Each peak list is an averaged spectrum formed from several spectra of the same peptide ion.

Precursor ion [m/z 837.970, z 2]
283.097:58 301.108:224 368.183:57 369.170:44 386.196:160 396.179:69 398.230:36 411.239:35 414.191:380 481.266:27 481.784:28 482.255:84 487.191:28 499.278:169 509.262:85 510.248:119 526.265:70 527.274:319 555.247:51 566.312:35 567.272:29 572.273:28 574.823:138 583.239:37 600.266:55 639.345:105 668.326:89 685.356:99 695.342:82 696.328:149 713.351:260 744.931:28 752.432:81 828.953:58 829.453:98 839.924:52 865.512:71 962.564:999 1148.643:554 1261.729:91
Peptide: EGNLIWPLLLDHVR 99%
Modified residues: none; Formula: C78H123N21O20; Explained intensity: 89%; Taxon: Zea mays; Order not fixed by the main ion series: E1-G2, H12-R14
Assigned peaks:
283.097 58 b3-H2O
301.108 224 b3
368.183 57 ?
369.170 44 ?
386.196 160 a4
396.179 69 b4-H2O
398.230 36 int GNLI
411.239 35 y3
414.191 380 b4
481.266 27 ?
481.784 28 y8^2+
482.255 84 ?
487.191 28 ?
499.278 169 a5
509.262 85 b5-H2O
510.248 119 b5-NH3
526.265 70 y4
527.274 319 b5
555.247 51 ?
566.312 35 y9-NH3^2+
567.272 29 ?
572.273 28 ?
574.823 138 y9^2+
583.239 37 ?
600.266 55 ?
639.345 105 y5
668.326 89 ?
685.356 99 a6
695.342 82 b6-H2O
696.328 149 b6-NH3
713.351 260 b6
744.931 28 y12^2+
752.432 81 y6
828.953 58 p-H2O^2+
829.453 98 p-NH3^2+
839.924 52 ?
865.512 71 y7
962.564 999 y8
1148.643 554 y9
1261.729 91 y10

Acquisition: The material is from Zea mays. The experiment used CID for fragmentation.